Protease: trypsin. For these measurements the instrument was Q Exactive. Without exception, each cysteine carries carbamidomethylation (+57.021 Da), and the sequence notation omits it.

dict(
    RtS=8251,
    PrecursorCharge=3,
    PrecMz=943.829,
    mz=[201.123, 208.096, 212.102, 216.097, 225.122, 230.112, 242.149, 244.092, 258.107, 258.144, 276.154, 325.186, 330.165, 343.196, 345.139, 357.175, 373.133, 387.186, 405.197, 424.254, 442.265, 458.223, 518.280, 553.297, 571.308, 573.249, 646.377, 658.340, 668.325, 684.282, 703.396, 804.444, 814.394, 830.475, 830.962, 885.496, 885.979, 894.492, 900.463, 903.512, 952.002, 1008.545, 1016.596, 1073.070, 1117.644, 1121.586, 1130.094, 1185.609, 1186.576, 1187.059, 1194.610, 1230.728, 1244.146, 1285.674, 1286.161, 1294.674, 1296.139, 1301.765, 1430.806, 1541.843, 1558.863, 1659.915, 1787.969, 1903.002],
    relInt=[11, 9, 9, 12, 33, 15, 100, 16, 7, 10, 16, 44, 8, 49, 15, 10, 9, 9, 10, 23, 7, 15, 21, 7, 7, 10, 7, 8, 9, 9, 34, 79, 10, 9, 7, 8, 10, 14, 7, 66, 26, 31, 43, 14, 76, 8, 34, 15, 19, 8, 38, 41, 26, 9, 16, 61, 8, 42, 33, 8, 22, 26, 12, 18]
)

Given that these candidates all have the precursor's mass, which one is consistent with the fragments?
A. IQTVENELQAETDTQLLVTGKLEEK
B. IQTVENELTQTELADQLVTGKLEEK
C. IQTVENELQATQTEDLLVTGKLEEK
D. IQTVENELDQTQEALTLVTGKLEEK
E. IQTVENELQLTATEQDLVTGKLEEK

Final answer: D, IQTVENELDQTQEALTLVTGKLEEK. b and y ions with a match: 21 for A, 21 for B, 21 for C, 29 for D and 21 for E.

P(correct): 99%
Marked peaks: 242.149 b2; 804.444 y7; 1117.644 y10; 903.512 y8; 1294.674 y23^2; 343.196 b3; 325.186 b3-H2O; 1016.596 y9; 1301.765 y12; 1230.728 y11; 1194.610 y21^2; 1130.094 y20^2; 703.396 y6; 1430.806 y13; 225.122 b2-NH3; 1008.545 y18^2; 952.002 y17^2; 1244.146 y22^2; 1659.915 y15; 424.254 b4-H2O; 1558.863 y14; 518.280 y4; 1903.002 y17; 1286.161 y23-NH3^2; 276.154 y2; 244.092 int EN; 458.223 int QTVE; 230.112 int QT; 1185.609 y21-H2O^2; 345.139 int DQT; 894.492 y16^2; 1073.070 y19^2; 1787.969 y16; 216.097 int EN-CO; 201.123 int TV; 258.144 y2-H2O; 357.175 int NEL; 814.394 b7; 885.979 y16-NH3^2; 405.197 y3; 212.102 int QT-H2O; 373.133 int ENE; 387.186 y3-H2O; 668.325 b6-NH3; 1541.843 y14-NH3; 885.496 y8-H2O; 330.165 int TVE; 571.308 b5; 646.377 y5; 442.265 b4; 258.107 int QE; 553.297 b5-H2O